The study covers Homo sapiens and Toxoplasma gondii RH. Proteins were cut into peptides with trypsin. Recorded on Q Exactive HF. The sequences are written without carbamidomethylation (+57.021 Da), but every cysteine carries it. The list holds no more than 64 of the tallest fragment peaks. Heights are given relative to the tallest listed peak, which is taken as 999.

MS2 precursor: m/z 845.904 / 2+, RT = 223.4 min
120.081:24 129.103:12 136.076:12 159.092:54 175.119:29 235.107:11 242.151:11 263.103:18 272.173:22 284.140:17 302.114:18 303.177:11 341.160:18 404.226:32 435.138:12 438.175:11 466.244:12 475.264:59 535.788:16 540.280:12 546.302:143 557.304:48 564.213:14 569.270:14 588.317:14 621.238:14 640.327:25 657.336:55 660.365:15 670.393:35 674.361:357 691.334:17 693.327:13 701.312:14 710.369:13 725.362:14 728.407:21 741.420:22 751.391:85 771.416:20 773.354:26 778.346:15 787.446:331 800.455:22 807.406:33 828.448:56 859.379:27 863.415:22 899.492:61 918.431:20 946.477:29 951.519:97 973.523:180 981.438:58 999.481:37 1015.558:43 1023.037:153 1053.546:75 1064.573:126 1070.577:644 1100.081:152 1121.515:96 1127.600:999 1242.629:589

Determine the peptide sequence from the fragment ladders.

In neutral form, the 2+ precursor at m/z 845.904 has a mass of 1689.793 Da.

y ions: C-terminus first, starting mass water plus a proton (19.018):
y1 175.119: +156.101 = R
y2 303.177: +128.058 = Q
y3 404.226: +101.049 = T
y4 475.264: +71.038 = A
y5 546.302: +71.038 = A
y6 674.361: +128.059 = Q
y7 787.446: +113.085 = L/I
y8 973.523: +186.077 = W
y9 1070.577: +97.054 = P
y10 1127.600: +57.023 = G
y11 1242.629: +115.029 = D
From the final y ion to the whole peptide (MH+): 448.17 = residues left unassigned

b ions, from the N-terminus, starting at a proton (1.007):
b2 263.103: +262.096 = a mass that would fit D + F, or M + M
b4 564.213: +301.110 = a mass that would fit D + W
b5 621.238: +57.025 = G

Joining the ladders at b 263.103 and y 1242.629: 186.08 = W

Partial sequence: [262.096]WDGPWLQAATQR. Any L could be I.

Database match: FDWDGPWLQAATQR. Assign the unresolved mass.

Gap 262.096 -> FD (262.095)
Its calculated mass is 1689.790 Da, and the precursor gives 1689.793.

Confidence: 0.99
Fragment matches:
- y_1, 175.119
- y_2, 303.177
- y_3, 404.226
- y_4, 475.264
- y_5, 546.302
- y_6, 674.361
- y_7, 787.446
- y_8, 973.523
- y_9, 1070.577
- y_9^2, 535.788
- y_10, 1127.600
- y_11, 1242.629
- b_2, 263.103
- b_4, 564.213
- b_5, 621.238
- y_6-NH3, 657.336
- y_9-NH3, 1053.546
- a_2, 235.107
- LQ internal, 242.151
- PW internal, 284.140
- DW internal, 302.114
- GPW internal, 341.160
- imm F, 120.081
- imm W, 159.092